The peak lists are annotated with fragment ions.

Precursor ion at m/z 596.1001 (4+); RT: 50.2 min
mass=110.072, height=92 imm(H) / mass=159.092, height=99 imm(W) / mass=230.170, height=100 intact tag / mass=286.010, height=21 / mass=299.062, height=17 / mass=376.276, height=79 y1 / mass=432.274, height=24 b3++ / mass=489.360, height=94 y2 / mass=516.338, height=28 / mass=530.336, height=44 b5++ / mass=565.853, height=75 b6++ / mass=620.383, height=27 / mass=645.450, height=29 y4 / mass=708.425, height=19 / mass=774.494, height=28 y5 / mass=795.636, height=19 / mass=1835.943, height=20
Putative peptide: (tmt)-FEK(tmt)PVAHPGWEGVLK(tmt) 99%
Theoretical neutral mass: 2380.3876 Da | Precursor error: -6.8 ppm | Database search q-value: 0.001 | Protein match: Carboxylic ester hydrolase (cel.1, Q7SXC0) | Taxon: Danio rerio

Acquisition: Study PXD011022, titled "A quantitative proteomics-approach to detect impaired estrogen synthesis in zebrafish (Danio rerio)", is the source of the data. Sample species: Danio rerio. Conditions of this sample: material: liver; time: 21 days exposure. Digested with trypsin. Instrument of acquisition: Q Exactive.